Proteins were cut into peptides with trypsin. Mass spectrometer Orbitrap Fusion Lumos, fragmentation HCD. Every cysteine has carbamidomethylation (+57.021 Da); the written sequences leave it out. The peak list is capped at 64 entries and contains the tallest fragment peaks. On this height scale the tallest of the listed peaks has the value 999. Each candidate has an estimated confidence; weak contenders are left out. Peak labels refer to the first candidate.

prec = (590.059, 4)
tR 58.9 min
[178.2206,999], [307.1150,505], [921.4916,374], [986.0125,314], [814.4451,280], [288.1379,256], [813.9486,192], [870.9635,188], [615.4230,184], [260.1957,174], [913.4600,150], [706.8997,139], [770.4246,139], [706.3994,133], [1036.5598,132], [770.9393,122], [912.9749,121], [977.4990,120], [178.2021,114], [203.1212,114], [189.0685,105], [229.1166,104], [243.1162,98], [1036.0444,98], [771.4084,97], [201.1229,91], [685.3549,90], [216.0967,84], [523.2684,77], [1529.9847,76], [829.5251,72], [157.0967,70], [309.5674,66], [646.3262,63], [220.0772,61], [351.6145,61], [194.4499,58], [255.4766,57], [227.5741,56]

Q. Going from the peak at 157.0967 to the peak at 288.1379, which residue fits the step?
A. The gap comes to 131.0412. The residue that fits is methionine (M), residue mass 131.0405.

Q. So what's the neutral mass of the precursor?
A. Applying (m/z − 1.00728) × 4 yields 2356.207 Da.

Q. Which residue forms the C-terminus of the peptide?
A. Lysine (K).

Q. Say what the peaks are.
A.
mz,ion
157.10,b2
260.20,y2
288.14,b3
615.42,y4
706.40,y11++
706.90,y11++ isotope
770.42,y12++
813.95,y13++
814.45,y13++ isotope
829.53,y6
870.96,y14++
912.97,y15-NH3++
921.49,y15++
977.50,y16-NH3++
986.01,y16++

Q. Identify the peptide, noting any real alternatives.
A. VGMVETNSQDRPVDDVK[GG]IIK
How sure: 0.95

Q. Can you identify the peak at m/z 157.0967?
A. Assignment for m/z 157.0967: b2, i.e. the first 2 residues (VG), charge 1+.